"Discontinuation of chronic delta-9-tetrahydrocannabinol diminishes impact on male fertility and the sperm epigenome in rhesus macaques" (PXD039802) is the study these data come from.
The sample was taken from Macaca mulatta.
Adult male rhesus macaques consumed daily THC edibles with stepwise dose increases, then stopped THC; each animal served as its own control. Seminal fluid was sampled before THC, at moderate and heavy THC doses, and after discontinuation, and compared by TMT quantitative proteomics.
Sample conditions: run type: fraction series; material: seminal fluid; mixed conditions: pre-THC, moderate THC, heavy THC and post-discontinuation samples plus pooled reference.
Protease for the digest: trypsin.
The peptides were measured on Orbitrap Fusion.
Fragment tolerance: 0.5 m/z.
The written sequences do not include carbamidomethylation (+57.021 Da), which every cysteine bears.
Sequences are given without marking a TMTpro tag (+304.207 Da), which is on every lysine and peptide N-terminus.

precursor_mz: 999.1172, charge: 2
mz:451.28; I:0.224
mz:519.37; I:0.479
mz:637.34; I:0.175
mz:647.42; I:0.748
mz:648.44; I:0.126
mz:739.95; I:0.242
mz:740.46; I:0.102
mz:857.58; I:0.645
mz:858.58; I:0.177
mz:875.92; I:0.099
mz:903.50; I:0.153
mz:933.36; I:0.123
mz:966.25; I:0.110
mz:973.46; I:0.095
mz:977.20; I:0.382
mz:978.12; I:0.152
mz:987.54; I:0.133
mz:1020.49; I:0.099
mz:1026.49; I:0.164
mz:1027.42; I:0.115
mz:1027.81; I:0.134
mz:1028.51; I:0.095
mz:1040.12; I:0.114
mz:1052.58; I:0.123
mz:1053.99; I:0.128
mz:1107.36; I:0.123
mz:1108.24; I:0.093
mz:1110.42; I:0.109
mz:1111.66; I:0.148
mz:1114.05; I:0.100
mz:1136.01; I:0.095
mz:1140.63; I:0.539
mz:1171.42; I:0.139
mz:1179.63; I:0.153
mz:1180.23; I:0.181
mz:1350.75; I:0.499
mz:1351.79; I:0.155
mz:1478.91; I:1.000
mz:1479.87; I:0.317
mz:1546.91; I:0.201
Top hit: TIPPEANIPIPVK
Conf.: 0.90
Lower-ranked matches: -
PTMs: only the fixed ones; Elemental formula: C81[13C]14H159N17[15N]4O24; Monoisotopic mass: 1996.2218 Da; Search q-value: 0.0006; Neutral mass: 1996.220 Da
Fragment matches:
mz:451.28; I:0.224; annotation:y1
mz:519.37; I:0.479; annotation:b2
mz:637.34; I:0.175; annotation:?
mz:647.42; I:0.748; annotation:y3
mz:648.44; I:0.126; annotation:y3 isotope
mz:739.95; I:0.242; annotation:y11 2+
mz:740.46; I:0.102; annotation:?
mz:857.58; I:0.645; annotation:y5
mz:858.58; I:0.177; annotation:y5 isotope
mz:875.92; I:0.099; annotation:?
mz:903.50; I:0.153; annotation:?
mz:933.36; I:0.123; annotation:?
mz:966.25; I:0.110; annotation:?
mz:973.46; I:0.095; annotation:?
mz:977.20; I:0.382; annotation:?
mz:978.12; I:0.152; annotation:?
mz:987.54; I:0.133; annotation:?
mz:1020.49; I:0.099; annotation:?
mz:1026.49; I:0.164; annotation:?
mz:1027.42; I:0.115; annotation:?
mz:1027.81; I:0.134; annotation:?
mz:1028.51; I:0.095; annotation:?
mz:1040.12; I:0.114; annotation:?
mz:1052.58; I:0.123; annotation:?
mz:1053.99; I:0.128; annotation:?
mz:1107.36; I:0.123; annotation:?
mz:1108.24; I:0.093; annotation:?
mz:1110.42; I:0.109; annotation:?
mz:1111.66; I:0.148; annotation:?
mz:1114.05; I:0.100; annotation:?
mz:1136.01; I:0.095; annotation:?
mz:1140.63; I:0.539; annotation:b8
mz:1171.42; I:0.139; annotation:?
mz:1179.63; I:0.153; annotation:?
mz:1180.23; I:0.181; annotation:?
mz:1350.75; I:0.499; annotation:b10
mz:1351.79; I:0.155; annotation:b10 isotope
mz:1478.91; I:1.000; annotation:y11
mz:1479.87; I:0.317; annotation:y11 isotope
mz:1546.91; I:0.201; annotation:b12